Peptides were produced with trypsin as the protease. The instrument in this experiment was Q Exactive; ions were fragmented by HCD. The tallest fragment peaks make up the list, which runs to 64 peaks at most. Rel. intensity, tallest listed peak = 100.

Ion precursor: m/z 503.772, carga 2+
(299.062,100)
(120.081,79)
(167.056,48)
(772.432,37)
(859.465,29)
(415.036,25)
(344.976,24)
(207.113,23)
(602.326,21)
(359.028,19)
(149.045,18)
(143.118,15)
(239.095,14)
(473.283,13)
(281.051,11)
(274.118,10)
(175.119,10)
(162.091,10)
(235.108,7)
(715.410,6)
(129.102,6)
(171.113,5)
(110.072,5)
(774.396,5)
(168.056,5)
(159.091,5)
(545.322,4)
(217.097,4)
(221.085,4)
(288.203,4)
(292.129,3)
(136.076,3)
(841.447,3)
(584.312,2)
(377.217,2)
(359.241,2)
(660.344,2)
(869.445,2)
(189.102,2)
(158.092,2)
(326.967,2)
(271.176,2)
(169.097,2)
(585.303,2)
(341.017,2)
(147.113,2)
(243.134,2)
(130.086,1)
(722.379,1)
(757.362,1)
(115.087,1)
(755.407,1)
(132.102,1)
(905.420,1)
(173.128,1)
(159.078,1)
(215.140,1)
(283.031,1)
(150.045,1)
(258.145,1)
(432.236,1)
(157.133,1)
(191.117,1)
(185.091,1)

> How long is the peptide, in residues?
A total of 9 residues.

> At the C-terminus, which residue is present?
R (arginine).

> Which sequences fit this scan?
* FSGLENALR (confidence 0.99)

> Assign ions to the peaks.
120.081 imm F | 772.432 y7 | 859.465 y8 | 207.113 a2 | 602.326 y5 | 143.118 GL-28 internal | 473.283 y4 | 274.118 b3-18 | 175.119 y1 | 235.108 b2 | 715.410 y6 | 171.113 GL internal | 217.097 b2-18 | 288.203 y2 | 292.129 b3 | 841.447 y8-18 | 584.312 y5-18 | 359.241 y3 | 158.092 y1-17 | 271.176 y2-17 | 585.303 y5-17 | 243.134 LE internal | 755.407 y7-17 | 215.140 LE-28 internal | 258.145 SGL internal

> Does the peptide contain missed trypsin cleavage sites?
No missed sites.

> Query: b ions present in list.
b2 and b3.

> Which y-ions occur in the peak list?
y1, y2, y3, y4, y5, y6, y7 and y8.

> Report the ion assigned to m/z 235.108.
Assignment for m/z 235.108: b2, i.e. the first 2 residues (FS), charge 1+.